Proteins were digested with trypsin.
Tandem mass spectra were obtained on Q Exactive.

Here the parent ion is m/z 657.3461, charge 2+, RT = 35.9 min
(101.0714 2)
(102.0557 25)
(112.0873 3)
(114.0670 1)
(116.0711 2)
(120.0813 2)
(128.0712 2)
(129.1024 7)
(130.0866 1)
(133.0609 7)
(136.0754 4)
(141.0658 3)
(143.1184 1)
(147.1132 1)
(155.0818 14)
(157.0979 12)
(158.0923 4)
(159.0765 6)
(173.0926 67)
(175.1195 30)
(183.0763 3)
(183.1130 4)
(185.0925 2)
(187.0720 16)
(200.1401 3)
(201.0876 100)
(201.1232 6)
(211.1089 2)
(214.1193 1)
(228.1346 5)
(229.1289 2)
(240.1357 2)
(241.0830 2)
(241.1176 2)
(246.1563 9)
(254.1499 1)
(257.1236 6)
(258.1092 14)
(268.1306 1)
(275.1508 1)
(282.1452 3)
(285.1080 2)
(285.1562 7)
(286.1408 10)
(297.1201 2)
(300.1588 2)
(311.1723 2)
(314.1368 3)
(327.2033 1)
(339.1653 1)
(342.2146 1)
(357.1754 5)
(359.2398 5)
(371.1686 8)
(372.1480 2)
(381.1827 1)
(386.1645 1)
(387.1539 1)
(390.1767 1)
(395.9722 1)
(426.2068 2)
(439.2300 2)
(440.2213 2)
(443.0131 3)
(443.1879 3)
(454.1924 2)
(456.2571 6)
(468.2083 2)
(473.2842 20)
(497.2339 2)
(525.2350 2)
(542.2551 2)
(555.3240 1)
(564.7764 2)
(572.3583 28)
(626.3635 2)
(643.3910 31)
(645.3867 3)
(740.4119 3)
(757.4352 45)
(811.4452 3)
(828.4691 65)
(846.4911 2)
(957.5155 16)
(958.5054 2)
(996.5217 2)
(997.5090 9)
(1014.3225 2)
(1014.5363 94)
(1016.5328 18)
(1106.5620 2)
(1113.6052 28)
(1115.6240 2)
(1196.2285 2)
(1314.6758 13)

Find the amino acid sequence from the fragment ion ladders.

Precursor m/z = 657.3461, charge = 2+, neutral mass = 1312.678 Da.

The y ladder begins at 19.018 (water plus a proton) and is read from the C-terminus:
y1 175.1195: +156.1017 = R
y2 246.1563: +71.0368 = A
y3 359.2398: +113.0835 = L/I
y4 473.2842: +114.0444 = N
y5 572.3583: +99.0741 = V
y6 643.3910: +71.0327 = A
y7 757.4352: +114.0442 = N
y8 828.4691: +71.0339 = A
y9 957.5155: +129.0464 = E
y10 1014.5363: +57.0208 = G
y11 1113.6052: +99.0689 = V
Delta mass, final y ion to intact peptide (MH+): 200.08 = maybe A + E; order not shown

The b series is read from the N-terminus and starts from a proton (1.007):
b2 201.0876: +200.0803 = maybe A + E; order not shown
b3 300.1588: +99.0712 = V
b4 357.1754: +57.0166 = G

What the steps support is <gap 200.0803>VGEANAVNLAR; they leave the rest open. Any L could be I.

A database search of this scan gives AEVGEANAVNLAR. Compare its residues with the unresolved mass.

200.0803: AE, 200.080 by calculation
Total: 1312.674 Da calculated, 1312.678 Da from the precursor.

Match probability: 0.99
Ions assigned: 201.0876 b2; 1014.5363 y10; 173.0926 a2; 828.4691 y8; 757.4352 y7; 643.3910 y6; 175.1195 y1; 572.3583 y5; 1113.6052 y11; 102.0557 imm. E; 473.2842 y4; 957.5155 y9; 187.0720 internal GE; 258.1092 internal GEA; 157.0979 internal VG; 286.1408 internal EVG; 997.5090 y10-NH3; 246.1563 y2; 129.1024 internal VG-CO; 285.1562 internal NAV; 456.2571 y4-NH3; 257.1236 internal ANA; 159.0765 internal GE-CO; 228.1346 internal NL; 359.2398 y3; 357.1754 b4; 158.0923 y1-NH3; 183.0763 b2-H2O; 740.4119 y7-NH3; 282.1452 b3-H2O; 811.4452 y8-NH3; 200.1401 internal NL-CO; 112.0873 imm. R-NH3; 996.5217 y10-H2O; 229.1289 y2-NH3; 300.1588 b3; 626.3635 y6-NH3; 468.2083 b5-H2O; 339.1653 b4-H2O; 555.3240 y5-NH3; 214.1193 internal VN; 327.2033 internal VNL; 268.1306 internal EVG-H2O; 342.2146 y3-NH3